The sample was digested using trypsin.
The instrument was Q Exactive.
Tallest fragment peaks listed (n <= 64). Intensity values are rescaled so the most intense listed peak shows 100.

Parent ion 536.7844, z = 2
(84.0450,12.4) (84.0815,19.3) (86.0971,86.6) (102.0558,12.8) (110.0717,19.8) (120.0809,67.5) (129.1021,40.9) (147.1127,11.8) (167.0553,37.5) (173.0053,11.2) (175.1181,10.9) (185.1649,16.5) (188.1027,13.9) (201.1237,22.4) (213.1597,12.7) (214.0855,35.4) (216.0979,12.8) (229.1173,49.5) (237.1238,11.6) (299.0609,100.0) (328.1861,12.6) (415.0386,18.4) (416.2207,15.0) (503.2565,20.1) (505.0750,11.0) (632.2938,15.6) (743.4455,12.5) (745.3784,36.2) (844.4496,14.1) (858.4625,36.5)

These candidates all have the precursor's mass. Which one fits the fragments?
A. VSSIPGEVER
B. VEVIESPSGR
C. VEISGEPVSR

B

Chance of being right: 99%
Annotation:
immonium E-H2O 84.0450
immonium L/I 86.0971
immonium E 102.0558
y1+ 175.1181
a2+ 201.1237
b2+ 229.1173
b3+ 328.1861
y4+ 416.2207
y5+ 503.2565
y6+ 632.2938
y7+ 745.3784
y8+ 844.4496